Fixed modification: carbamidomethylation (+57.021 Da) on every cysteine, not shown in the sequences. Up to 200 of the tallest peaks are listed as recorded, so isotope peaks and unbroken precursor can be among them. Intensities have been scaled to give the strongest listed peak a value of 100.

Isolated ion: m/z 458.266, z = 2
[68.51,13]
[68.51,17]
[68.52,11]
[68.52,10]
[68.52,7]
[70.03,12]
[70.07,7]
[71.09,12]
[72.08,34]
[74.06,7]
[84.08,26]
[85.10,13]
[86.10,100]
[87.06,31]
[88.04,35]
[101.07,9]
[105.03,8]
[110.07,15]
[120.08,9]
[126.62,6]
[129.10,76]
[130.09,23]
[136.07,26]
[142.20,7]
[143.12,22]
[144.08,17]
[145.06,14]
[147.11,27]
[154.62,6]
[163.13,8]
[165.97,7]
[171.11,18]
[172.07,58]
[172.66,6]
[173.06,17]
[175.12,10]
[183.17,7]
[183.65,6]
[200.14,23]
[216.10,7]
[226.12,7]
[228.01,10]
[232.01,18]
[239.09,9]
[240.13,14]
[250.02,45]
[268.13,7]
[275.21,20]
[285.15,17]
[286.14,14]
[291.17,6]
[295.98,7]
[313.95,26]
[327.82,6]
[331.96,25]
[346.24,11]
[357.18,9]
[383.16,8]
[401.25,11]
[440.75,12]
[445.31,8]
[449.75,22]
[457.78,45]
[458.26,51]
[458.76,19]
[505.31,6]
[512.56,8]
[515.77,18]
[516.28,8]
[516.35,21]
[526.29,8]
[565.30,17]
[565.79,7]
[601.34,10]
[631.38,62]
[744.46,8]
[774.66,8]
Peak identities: y1 (147.11), y2 (275.21), y3 (346.24), y4 (445.31), y5 (516.35), y6 (631.38), y7 (744.46), y8++ (401.25), b2 (172.07), b3 (285.15), y1-H2O (129.10), y1-NH3 (130.09), b3-NH3 (268.13), b4-NH3 (383.16), a1 (87.06), a2 (144.08), precursor-NH3++ (449.75), precursor++ (458.26), internal-GLD (286.14), internal-GLDA (357.18), V immonium (72.08), K-NH3 immonium (84.08), L/I immonium (86.10), D immonium (88.04), precursor++ isotope (458.76)
Peptide candidates:
#1 NGLDAVAKK	confident, 99%
Molecular formula: C39H70N12O13
Monoisotopic mass: 914.5185 Da
Protein's organism: Arabidopsis thaliana
Observed mass: 914.517 Da
Residues whose order the peaks leave open: none

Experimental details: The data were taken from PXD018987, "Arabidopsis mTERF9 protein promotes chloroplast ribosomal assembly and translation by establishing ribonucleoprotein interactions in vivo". Material from Arabidopsis thaliana was analysed. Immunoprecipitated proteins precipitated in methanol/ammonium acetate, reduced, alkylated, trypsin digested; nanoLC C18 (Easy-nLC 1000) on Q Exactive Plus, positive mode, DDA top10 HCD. Digestion was done with trypsin.